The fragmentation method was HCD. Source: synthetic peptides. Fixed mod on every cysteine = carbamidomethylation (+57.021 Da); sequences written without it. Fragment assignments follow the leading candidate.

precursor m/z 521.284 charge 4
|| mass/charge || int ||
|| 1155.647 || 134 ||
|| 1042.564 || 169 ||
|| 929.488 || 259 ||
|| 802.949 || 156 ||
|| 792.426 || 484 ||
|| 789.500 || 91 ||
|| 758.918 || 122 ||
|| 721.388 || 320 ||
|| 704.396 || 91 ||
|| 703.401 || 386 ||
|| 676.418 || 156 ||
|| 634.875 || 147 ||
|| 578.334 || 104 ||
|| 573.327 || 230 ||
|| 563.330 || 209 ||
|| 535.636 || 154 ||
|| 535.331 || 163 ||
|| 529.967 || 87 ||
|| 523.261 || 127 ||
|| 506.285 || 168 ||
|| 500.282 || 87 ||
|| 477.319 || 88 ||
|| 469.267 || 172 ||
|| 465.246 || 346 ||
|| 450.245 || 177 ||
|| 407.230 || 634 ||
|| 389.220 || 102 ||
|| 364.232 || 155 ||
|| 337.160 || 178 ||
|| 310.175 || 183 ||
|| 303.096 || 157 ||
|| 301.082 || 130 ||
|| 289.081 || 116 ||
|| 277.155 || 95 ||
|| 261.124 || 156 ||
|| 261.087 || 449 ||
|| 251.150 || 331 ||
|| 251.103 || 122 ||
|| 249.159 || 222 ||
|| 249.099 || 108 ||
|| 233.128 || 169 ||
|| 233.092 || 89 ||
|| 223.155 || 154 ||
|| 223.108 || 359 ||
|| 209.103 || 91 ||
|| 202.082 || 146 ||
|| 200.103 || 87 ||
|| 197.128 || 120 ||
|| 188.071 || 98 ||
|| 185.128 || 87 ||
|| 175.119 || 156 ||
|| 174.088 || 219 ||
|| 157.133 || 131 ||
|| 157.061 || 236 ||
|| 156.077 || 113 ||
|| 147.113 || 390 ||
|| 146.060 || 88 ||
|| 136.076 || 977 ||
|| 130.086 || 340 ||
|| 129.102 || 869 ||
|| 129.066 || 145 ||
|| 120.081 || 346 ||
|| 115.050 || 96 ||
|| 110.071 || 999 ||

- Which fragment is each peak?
  H immonium = 110.071; internal-AG = 129.066; y1-H2O = 129.102; y1-NH3 = 130.086; Y immonium = 136.076; y1 = 147.113; internal-LA-CO = 157.133; a2 = 174.088; internal-LA = 185.128; internal-AQ = 200.103; b2 = 202.082; internal-HA = 209.103; internal-SY-CO = 223.108; internal-HL-CO = 223.155; internal-SY-H2O = 233.092; internal-PY-CO = 233.128; internal-YL-CO = 249.159; internal-SY = 251.103; internal-HL = 251.150; internal-PY = 261.124; internal-YL = 277.155; y2 = 310.175; internal-AQH = 337.160; internal-HLI = 364.232; y3-H2O = 389.220; y3 = 407.230; internal-LAQH = 450.245; y8 2+ = 465.246; y12 3+ = 469.267; internal-HLII = 477.319; y4 = 535.331; y14 3+ = 535.636; y15 3+ = 573.327; y10 2+ = 578.334; y11 2+ = 634.875; y12 2+ = 703.401; y6 = 721.388; y13-NH3 2+ = 758.918; y7 = 792.426; y14 2+ = 802.949; y8 = 929.488; y9 = 1042.564; y10 = 1155.647

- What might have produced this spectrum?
  NSYLAQHLIIHAGEKPYK
P(correct): 0.99

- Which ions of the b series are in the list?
  b2.